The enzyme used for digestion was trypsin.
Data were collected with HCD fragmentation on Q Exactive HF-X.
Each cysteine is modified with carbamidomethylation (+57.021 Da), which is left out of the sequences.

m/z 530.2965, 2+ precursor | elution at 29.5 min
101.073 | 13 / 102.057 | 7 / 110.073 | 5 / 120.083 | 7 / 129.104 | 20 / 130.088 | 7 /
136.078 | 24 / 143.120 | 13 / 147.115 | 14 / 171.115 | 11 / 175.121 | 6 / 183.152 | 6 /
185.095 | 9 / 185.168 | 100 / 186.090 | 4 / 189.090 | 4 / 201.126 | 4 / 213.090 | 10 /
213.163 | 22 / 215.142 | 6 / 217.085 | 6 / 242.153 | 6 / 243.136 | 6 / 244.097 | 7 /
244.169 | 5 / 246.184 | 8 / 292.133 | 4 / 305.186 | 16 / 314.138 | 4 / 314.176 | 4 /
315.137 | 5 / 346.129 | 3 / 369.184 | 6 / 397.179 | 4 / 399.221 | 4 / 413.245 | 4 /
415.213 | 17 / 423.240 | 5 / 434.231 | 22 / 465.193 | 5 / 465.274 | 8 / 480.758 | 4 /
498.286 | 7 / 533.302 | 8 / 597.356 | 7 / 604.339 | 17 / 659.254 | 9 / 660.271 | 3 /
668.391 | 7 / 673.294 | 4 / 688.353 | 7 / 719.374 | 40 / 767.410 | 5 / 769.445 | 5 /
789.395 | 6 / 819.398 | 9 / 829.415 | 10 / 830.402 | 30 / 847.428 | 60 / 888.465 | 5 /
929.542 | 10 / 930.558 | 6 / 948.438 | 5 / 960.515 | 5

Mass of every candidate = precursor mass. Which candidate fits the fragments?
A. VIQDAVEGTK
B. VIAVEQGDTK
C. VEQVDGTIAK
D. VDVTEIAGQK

Candidate A.

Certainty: 99%
Peak annotations: a(2) at 185.168, y(8) at 847.428, y(7) at 719.374, y(8)-NH3 at 830.402, y(4) at 434.231, b(2) at 213.163, y(1)-H2O at 129.104, y(8)-H2O++ at 415.213, y(6) at 604.339, y(3) at 305.186, y(1) at 147.115, AV-CO internal at 143.120, immonium Q at 101.073, AV internal at 171.115, y(8)-H2O at 829.415, y(5) at 533.302, QD internal at 244.097, y(1)-NH3 at 130.088, immonium E at 102.057, IQ internal at 242.153, y(9) at 960.515, QDA internal at 315.137, y(9)++ at 480.758
Apparently also in the isolation window: AGYTAVVSHR, charge 2, m/z 530.79; its peaks: y(1) at 175.121, b(3) at 292.133, y(4) at 498.286, y(5) at 597.356, y(6) at 668.391, y(7) at 769.445